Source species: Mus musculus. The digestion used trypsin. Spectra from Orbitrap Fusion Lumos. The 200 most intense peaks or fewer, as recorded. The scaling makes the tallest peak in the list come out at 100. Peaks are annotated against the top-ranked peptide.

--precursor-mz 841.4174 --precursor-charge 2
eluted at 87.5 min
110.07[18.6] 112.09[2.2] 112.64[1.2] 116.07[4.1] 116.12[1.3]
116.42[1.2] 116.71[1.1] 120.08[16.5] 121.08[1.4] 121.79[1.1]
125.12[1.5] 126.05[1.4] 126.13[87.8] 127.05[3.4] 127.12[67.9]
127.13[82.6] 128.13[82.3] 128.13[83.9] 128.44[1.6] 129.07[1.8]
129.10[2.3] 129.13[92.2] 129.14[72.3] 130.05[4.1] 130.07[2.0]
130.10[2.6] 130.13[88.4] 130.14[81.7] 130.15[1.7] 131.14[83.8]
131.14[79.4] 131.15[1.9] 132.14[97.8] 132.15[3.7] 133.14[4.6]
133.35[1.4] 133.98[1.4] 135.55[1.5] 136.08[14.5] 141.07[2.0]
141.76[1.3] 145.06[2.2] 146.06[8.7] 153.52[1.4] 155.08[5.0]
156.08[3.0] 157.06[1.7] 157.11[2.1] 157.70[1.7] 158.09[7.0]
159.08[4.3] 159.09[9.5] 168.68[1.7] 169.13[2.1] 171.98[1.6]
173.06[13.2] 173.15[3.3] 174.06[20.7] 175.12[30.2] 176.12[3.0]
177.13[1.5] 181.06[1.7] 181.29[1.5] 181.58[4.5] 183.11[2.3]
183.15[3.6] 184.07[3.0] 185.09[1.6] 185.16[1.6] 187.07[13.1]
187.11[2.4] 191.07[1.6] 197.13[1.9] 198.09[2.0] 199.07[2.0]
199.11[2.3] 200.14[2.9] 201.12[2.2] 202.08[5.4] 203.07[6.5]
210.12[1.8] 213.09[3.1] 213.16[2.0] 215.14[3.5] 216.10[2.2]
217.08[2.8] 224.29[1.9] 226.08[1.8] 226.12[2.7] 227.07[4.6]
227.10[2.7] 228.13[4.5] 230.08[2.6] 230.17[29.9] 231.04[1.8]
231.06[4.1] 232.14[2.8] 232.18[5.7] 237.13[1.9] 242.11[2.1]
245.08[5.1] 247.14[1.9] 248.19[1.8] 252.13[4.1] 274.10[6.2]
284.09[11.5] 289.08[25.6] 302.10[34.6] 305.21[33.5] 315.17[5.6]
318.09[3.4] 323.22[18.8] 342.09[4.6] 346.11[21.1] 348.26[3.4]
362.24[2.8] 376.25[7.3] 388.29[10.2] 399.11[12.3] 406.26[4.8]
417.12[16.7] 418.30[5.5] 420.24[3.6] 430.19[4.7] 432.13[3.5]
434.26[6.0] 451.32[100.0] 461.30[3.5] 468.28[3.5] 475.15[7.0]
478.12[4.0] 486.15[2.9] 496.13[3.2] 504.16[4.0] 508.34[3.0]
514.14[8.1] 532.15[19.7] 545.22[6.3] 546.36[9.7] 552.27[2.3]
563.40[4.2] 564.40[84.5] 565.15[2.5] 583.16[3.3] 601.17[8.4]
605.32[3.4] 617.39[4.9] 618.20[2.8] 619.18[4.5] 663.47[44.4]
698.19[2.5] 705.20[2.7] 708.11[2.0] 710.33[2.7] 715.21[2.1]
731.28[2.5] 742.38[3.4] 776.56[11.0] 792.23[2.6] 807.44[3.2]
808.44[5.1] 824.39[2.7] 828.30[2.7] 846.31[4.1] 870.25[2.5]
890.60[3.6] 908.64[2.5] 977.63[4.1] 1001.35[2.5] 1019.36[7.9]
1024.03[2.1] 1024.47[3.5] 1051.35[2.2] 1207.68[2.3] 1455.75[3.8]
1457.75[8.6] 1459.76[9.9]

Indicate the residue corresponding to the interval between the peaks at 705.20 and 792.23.
The peaks are 87.03 apart, matching serine (S) with residue mass 87.03.

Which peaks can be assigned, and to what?
y1 = 451.32, y2 = 564.40, y3 = 663.47, y4 = 776.56, y5 = 890.60, y6 = 977.63, y8 = 1207.68, b1 = 174.06, b2 = 289.08, b3 = 346.11, b4 = 475.15, b6 = 705.20, b7 = 792.23, b9 = 1019.36, b9-H2O = 1001.35, a1 = 146.06, internal DGE-H2O = 284.09, internal DGE = 302.10, internal SNL = 315.17, internal DDS = 318.09, internal DGED = 417.12, internal DSNL = 430.19, internal DDSN = 432.13, tag ion = 305.21, tag reporter = 126.13, tag reporter = 127.12, tag reporter = 127.13, tag reporter = 128.13, tag reporter = 128.13, tag reporter = 129.13, tag reporter = 129.14, tag reporter = 130.13, tag reporter = 130.14, tag reporter = 130.15, tag reporter = 131.14, tag reporter = 131.14, tag reporter = 131.15, tag reporter = 132.14, tag reporter = 132.15, tag reporter = 133.14

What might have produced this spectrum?
[Acetyl]-MDGEDDSNLVIK[TMTpro]
How sure: 0.99